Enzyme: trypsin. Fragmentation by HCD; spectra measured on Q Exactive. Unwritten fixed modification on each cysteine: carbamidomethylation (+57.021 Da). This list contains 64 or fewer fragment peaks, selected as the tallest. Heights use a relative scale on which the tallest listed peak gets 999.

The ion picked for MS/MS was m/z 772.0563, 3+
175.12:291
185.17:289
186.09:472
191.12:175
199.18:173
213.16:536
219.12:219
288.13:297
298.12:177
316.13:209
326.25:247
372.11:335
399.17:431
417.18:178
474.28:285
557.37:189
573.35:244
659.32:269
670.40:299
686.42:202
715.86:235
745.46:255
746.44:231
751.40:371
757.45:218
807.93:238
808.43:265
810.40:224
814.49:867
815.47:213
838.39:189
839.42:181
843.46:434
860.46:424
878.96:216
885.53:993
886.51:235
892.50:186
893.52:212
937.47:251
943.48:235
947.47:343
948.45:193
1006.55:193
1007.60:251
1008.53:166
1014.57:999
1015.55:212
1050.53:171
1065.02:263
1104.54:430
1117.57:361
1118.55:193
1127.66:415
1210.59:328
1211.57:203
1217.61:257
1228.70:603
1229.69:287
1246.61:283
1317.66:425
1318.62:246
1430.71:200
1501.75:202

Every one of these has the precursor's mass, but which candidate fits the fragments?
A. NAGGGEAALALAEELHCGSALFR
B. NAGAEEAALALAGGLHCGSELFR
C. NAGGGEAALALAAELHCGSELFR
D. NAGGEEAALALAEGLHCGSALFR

D. b and y ion matches: 6 for A, 4 for B, 5 for C and 16 for D.

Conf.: 0.99
Labelled peaks: b2 186.09 | y16^2 843.46 | y12 1317.66 | y14^2 751.40 | y10 1117.57 | y8 947.47 | y1 175.12 | y11 1246.61 | y12^2 659.32 | y15^2+i 808.43 | y21^2 1065.02 | y15^2 807.93 | y18^2 943.48 | y13^2 715.86 | y7 810.40 | y17^2 878.96 | y14 1501.75 | y13 1430.71 | b12-18 1050.53
Probably mixed in: EWTLEAGALVLADR [z=2] - b2 316.13 | b3 417.18 | y9 885.53 | y10 1014.57 | y12 1228.70